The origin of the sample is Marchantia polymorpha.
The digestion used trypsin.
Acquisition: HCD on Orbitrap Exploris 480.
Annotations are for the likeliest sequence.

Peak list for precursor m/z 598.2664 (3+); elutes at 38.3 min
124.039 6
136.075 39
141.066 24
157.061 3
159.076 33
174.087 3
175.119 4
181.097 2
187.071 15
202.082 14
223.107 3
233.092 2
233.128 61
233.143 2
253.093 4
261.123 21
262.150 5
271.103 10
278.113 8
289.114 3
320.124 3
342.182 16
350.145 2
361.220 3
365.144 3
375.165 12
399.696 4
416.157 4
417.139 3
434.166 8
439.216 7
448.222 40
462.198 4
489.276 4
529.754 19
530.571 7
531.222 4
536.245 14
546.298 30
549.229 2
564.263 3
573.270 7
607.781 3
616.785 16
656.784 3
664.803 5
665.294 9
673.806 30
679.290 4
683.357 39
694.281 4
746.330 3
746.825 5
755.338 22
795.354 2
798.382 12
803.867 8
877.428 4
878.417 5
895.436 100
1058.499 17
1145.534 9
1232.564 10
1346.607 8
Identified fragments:
175.119  y1 +R
262.150  y2 +S
361.220  y3 +V
489.276  y4 +Q
546.298  y5 +G
683.357  y6 +H
342.182  y6++
798.382  y7 +D
399.696  y7++
895.436  y8 +P
448.222  y8++
1058.499  y9 +Y
529.754  y9++
1145.534  y10 +S
573.270  y10++
1232.564  y11 +S
616.785  y11++
1346.607  y12 +N
673.806  y12++
755.338  y13++ +Y
803.867  y14++ +P
536.245  y14+++
187.071  b2 +GE
877.428  y8-H2O
878.417  y8-NH3
439.216  y8-H2O++
564.263  y10-H2O++
607.781  y11-H2O++
664.803  y12-H2O++
665.294  y12-NH3++
746.330  y13-H2O++
746.825  y13-NH3++
795.354  y14-NH3++
159.076  a2
174.087  internal-NS-CO
202.082  internal-NS
233.128  internal-PY-CO
253.093  internal-DH
261.123  internal-PY
271.103  internal-NSS-H2O
278.113  internal-YN
289.114  internal-NSS
350.145  internal-PDH
365.144  internal-YNS
375.165  internal-PYN
462.198  internal-PYNS
549.229  internal-PYNSS
136.075  Imm-Y
Candidate sequences:
* GEPYNSSYPDHGQVSR - almost certain
Formula: C76H109N23O28
Calculated monoisotopic mass: 1791.7812 Da
Explained intensity: 90%
Backbone bonds with an ion: 14 of 15
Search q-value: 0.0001
Residues the ladder does not order: G1-E2